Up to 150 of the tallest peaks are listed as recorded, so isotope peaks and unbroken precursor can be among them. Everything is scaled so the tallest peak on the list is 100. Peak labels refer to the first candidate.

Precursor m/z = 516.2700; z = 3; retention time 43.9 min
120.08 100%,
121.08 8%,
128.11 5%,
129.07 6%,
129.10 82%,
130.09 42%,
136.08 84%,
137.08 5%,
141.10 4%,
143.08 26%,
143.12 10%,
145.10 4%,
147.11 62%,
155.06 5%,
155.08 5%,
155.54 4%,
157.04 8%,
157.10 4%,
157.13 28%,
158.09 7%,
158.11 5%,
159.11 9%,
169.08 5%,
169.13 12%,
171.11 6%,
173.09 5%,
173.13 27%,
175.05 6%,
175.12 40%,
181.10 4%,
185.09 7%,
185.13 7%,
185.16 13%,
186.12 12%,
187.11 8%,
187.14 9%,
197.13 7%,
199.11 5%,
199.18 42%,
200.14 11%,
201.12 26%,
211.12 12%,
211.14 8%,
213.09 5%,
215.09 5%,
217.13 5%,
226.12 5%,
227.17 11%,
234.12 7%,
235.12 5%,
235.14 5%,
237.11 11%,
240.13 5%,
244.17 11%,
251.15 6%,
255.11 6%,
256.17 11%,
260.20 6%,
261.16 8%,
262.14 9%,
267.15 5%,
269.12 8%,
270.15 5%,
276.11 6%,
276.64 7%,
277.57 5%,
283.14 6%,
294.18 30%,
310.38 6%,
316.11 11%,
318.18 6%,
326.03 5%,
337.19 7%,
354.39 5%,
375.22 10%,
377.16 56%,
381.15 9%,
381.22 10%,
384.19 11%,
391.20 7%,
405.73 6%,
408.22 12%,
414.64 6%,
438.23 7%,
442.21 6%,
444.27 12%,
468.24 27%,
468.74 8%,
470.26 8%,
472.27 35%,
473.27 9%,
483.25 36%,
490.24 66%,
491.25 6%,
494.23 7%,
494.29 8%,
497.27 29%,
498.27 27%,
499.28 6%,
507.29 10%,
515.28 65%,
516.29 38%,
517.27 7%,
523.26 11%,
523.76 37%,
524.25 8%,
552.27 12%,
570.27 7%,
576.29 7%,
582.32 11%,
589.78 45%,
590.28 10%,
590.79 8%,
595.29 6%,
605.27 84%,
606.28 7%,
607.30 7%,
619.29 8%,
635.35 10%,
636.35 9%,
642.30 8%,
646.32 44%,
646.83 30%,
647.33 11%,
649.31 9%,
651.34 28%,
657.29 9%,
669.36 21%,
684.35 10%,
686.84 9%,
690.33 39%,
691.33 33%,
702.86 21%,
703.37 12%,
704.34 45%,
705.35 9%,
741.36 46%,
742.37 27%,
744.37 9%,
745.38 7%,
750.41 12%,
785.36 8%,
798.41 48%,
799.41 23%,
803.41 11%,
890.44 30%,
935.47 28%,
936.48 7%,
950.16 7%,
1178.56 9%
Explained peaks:
  147.11 y1+
  294.18 y2+
  408.22 y3+
  507.29 y4+
  635.35 y5+
  318.18 y5++
  798.41 y6+
  935.47 y7+
  468.24 y7++
  1178.56 y9+
  589.78 y9++
  646.32 y10++
  702.86 y11++
  143.08 b2+
  256.17 b3+
  129.10 y1-H2O+
  130.09 y1-NH3+
  391.20 y3-NH3+
  523.76 y8-NH3++
  381.15 int(N[+0.9840]QH)
  470.26 int(LLN[+0.9840]Q)
  120.08 imm. F
  136.08 imm. Y
  121.08 imm. F isotope
  137.08 imm. Y isotope
  468.74 y7++ isotope
  590.28 y9++ isotope
  646.83 y10++ isotope
  647.33 y10++ 2nd isotope
  703.37 y11++ isotope
  799.41 y6+ isotope
  936.48 y7+ isotope
Sequences that fit:
1. AALLN[+0.9840]QHYQVNFK	55%
2. AALLNQ[+0.9840]HYQVNFK	40%
These differ only in where the modification sits.
Taxon: Homo sapiens
Neutral mass: 1545.788 Da

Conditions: Sample: Homo sapiens. Conditions of this sample: run type: fraction series; strain: HEK293; material: cells; dose: 1 mg peptide; fraction: 06. Protease: trypsin. Tandem mass spectra were obtained by HCD.